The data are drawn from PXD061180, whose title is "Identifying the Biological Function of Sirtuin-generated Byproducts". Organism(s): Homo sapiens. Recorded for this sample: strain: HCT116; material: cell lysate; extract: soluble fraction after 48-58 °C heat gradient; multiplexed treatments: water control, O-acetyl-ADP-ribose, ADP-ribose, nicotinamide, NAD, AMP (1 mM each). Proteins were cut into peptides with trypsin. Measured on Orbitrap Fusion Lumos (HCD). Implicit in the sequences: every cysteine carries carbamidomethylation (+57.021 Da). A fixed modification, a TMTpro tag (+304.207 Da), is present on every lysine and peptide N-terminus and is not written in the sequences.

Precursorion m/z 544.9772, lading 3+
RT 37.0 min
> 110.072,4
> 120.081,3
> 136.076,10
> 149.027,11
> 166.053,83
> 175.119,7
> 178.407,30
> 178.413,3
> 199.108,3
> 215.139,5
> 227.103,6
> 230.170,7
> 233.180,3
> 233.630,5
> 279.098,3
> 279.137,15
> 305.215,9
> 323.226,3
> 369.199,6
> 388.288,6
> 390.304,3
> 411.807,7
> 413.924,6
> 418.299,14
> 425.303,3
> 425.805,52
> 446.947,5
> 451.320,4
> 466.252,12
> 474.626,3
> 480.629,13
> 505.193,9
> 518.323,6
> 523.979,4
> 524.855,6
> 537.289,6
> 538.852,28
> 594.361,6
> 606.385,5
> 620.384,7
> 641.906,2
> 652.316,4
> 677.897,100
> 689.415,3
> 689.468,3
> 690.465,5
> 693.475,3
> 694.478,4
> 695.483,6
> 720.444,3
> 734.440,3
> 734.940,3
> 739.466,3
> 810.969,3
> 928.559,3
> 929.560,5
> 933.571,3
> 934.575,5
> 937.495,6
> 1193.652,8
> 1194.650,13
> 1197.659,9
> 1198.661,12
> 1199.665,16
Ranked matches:
* LKPEYDIM(ox) (0.99)
Modified residues: oxidation on M8 | Chemical formula: C62[13C]14H123N11[15N]4O21S | Precursor error: +0.5 ppm | Intensity explained: 55% | Bond coverage: 6 of 7 | Protein's organism: Homo sapiens | Termini: one end was not made by the enzyme
Peak annotations: imm. Y 136.076, y1 166.053, internal PE-CO 199.108, y2-CH4SO 215.139, internal PE 227.103, internal YD 279.098, y2 279.137, tag ion 305.215, a1 390.304, b1 418.299, b2^2 425.805, internal PEYD 505.193, b4^2 538.852, b5^2 620.384, b6^2 677.897, b7^2 734.440, b7^2 iso1 734.940